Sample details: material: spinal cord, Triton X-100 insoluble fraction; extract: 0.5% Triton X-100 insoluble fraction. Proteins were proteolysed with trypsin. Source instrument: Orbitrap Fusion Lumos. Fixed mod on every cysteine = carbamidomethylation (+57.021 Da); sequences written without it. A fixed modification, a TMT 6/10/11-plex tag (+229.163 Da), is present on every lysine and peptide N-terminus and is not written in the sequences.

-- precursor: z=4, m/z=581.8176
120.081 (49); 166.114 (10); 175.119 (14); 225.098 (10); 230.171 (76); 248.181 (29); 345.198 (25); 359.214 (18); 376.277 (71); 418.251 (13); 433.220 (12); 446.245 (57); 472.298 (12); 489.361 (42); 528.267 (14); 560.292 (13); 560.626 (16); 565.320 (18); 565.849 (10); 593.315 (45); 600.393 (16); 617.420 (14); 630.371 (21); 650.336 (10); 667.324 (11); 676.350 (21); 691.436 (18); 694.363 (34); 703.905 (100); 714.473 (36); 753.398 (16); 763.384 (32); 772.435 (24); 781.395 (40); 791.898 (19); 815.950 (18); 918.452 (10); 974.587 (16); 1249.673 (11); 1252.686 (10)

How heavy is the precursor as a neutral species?
Neutral mass = 4 × (m/z − 1.00728) = 2323.241 Da.

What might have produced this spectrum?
{"DTFTSHFERPYPQLK": 0.99}

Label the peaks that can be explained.
- 120.081: imm F
- 225.098: internal SH
- 230.171: cleaved tag
- 345.198: b1
- 376.277: y1
- 418.251: a2
- 433.220: internal FER
- 446.245: b2
- 489.361: y2
- 565.320: a3
- 565.849: y7^2
- 593.315: b3
- 600.393: y3-NH3
- 617.420: y3
- 630.371: y8^2
- 650.336: b14^3
- 667.324: b9-NH3^2
- 676.350: b4-H2O
- 694.363: b4
- 703.905: y9^2
- 714.473: y4
- 753.398: a5
- 763.384: b5-H2O
- 772.435: y10^2
- 781.395: b5
- 815.950: y11^2
- 918.452: b6
- 974.587: y6

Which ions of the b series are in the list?
b1, b2, b3, b4, b5, b6 and b14.